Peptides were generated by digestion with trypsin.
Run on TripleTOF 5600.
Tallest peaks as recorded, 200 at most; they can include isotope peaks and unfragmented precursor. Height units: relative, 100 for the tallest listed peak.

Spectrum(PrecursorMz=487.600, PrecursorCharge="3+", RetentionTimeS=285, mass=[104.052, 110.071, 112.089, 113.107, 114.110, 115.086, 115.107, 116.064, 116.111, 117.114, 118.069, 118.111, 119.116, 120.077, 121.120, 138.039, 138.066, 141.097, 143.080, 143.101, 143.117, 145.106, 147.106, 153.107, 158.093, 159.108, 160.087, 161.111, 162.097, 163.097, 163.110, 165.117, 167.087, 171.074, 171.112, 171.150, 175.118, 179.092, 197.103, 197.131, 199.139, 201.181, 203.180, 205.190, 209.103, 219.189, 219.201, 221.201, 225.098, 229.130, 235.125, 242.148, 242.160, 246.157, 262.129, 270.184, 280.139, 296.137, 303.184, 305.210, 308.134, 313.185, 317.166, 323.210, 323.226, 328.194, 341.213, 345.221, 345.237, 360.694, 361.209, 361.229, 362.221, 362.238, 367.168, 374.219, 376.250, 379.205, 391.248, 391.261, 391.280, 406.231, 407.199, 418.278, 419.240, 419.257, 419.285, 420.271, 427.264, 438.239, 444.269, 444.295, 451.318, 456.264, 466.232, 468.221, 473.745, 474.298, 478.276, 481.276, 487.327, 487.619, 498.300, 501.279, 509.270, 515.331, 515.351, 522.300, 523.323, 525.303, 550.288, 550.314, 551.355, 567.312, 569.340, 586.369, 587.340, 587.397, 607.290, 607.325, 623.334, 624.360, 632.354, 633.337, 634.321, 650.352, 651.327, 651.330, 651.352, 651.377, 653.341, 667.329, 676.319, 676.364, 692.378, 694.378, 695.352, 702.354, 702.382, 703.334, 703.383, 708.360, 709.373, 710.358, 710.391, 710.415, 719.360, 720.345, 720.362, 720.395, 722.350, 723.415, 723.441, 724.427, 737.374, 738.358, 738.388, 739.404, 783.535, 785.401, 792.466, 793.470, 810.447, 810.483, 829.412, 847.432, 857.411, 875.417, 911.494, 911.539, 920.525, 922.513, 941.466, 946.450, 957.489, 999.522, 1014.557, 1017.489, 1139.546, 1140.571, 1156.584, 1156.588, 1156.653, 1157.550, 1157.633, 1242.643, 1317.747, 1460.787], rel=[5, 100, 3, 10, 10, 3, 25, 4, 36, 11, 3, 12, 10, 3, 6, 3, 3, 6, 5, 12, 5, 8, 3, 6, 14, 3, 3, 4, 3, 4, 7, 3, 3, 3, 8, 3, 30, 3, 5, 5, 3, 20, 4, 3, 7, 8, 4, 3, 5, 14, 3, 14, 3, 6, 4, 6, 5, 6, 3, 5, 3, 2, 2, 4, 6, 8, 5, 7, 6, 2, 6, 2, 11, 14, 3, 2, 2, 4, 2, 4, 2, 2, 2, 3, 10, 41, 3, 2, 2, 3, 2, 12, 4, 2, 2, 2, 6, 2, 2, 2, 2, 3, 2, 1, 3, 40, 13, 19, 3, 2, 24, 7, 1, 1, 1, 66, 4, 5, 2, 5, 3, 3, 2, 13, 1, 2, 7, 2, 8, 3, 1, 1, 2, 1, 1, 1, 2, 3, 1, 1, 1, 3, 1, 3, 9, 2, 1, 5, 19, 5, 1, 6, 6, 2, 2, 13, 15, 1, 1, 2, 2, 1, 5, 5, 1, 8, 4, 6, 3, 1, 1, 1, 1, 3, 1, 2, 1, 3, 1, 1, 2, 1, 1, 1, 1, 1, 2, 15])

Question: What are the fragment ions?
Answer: {"175.118": "y(1)", "246.157": "y(2)", "345.221": "y(3)", "444.295": "y(4)", "515.331": "y(5)", "586.369": "y(6)", "723.415": "y(7)", "362.221": "y(7)++", "810.447": "y(8)", "911.494": "y(9)", "456.264": "y(9)++", "362.238": "b(1)", "419.257": "b(2)", "550.288": "b(3)", "651.352": "b(4)", "738.388": "b(5)", "875.417": "b(6)", "473.745": "b(7)++", "1017.489": "b(8)", "158.093": "y(1)-NH3", "229.130": "y(2)-NH3", "328.194": "y(3)-NH3", "427.264": "y(4)-NH3", "498.300": "y(5)-NH3", "569.340": "y(6)-NH3", "633.337": "b(4)-H2O", "720.362": "b(5)-H2O", "857.411": "b(6)-H2O", "391.261": "a(2)", "522.300": "a(3)", "143.117": "AV-CO internal", "171.112": "AV internal", "197.103": "SH-CO internal", "209.103": "HA internal", "225.098": "SH internal", "242.148": "AAV internal", "270.184": "AVV internal", "280.139": "HAA internal", "296.137": "SHA internal", "104.052": "Imm-M", "110.071": "Imm-H", "112.089": "Imm-R-NH3", "113.107": "reporter", "114.110": "reporter", "115.107": "reporter", "116.111": "reporter", "117.114": "reporter", "118.111": "reporter", "119.116": "reporter", "121.120": "reporter"}

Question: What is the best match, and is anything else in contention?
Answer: {"[iTRAQ8plex]-GGMTSHAAVVAR": "very high"}

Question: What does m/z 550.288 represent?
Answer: m/z 550.288, ion b(3), the first 3 residues (GGM), charge 1+.

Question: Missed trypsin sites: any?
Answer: It has none.